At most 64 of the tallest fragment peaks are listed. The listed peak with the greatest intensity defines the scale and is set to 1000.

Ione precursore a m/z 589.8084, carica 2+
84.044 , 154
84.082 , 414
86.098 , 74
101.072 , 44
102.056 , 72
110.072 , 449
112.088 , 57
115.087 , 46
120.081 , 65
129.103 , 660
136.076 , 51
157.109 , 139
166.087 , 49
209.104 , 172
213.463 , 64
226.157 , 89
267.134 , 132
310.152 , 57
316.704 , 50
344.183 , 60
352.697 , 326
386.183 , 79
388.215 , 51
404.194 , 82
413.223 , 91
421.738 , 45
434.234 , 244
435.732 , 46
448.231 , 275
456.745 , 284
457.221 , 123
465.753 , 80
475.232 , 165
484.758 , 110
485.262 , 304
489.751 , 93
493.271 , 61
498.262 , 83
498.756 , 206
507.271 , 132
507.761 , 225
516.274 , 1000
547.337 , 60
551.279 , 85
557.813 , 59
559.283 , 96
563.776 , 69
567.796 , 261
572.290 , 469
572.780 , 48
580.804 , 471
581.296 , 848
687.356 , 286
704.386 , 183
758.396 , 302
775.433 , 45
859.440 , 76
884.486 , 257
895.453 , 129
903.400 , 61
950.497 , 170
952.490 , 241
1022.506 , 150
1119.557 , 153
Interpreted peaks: 166.087 (y1+ +F), 267.134 (y2+ +T), 404.194 (y3+ +H), 475.232 (y4+ +A), 859.440 (y7+ +IRD), 1022.506 (y8+ +Y), 704.386 (b5+), 352.697 (b5++), 388.215 (b6++ +A), 456.745 (b7++ +H), 507.271 (b8++ +T), 386.183 (y3-H2O+), 457.221 (y4-H2O+), 687.356 (b5-NH3+), 344.183 (b5-NH3++), 758.396 (b6-NH3+), 895.453 (b7-NH3+), 448.231 (b7-NH3++), 498.262 (b8-H2O++), 498.756 (b8-NH3++), 580.804 (precursor-H2O++), 581.296 (precursor-NH3++), 209.104 (int. AH), 310.152 (int. AHT), 86.098 (Imm-L/I), 110.072 (Imm-H), 112.088 (Imm-R-NH3), 120.081 (Imm-F), 136.076 (Imm-Y)
First choice: RYIRDAHTF
Confidence: 99%
Alternatives: none found
Chemical formula: C53H79N17O14; Theoretical neutral mass: 1177.5992 Da; Precursor error: +2.5 ppm; Bond coverage: 6 of 8; Neutral mass: 1177.602 Da; Order taken from the database: I3-D5

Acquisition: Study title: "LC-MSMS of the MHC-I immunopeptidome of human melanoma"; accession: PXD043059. The sample was sourced from Homo sapiens. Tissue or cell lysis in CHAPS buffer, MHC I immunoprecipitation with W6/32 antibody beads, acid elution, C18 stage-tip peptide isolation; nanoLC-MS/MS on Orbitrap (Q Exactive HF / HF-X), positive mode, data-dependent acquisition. Conditions of this sample: extract: MHC class I immunoprecipitated peptides. A protease was not used on the sample before the peptides were measured.